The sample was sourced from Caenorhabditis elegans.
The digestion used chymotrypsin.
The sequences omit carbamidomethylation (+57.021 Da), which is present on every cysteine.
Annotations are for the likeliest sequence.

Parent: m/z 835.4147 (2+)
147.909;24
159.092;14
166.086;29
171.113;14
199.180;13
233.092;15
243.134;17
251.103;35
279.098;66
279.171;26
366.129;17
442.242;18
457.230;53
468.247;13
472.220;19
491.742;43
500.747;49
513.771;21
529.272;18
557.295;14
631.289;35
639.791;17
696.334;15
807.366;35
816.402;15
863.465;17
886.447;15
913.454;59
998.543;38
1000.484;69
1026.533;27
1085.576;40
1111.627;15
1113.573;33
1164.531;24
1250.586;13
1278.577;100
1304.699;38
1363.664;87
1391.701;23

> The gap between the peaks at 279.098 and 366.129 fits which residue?
A residue mass of 87.032, that of serine (S), matches the observed gap of 87.031.

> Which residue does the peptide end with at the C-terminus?
The residue is phenylalanine (F).

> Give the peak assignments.
166.086 is y1, 251.103 is a2, 279.098 is b2, 279.171 is y2, 366.129 is b3, 442.242 is internal PSTR, 472.220 is internal PPYN, 639.791 is b11²⁺, 696.334 is b12²⁺, 807.366 is b7, 863.465 is y7, 1164.531 is b10, 1250.586 is a11, 1278.577 is b11, 1304.699 is y11

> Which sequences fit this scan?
{"YDSPSTRPPYNILF": 0.99}

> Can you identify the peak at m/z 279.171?
The ion y2 gives the peak at m/z 279.171; it corresponds to the last 2 residues (LF), charge 1+.

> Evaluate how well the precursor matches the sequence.
Compared with the calculated m/z (835.4147), the error amounts to 0.0 ppm.

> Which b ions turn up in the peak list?
b2, b3, b7, b10, b11 and b12.

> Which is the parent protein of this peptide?
Nicalin (nra-2, A5JYX8), residues 250 to 263.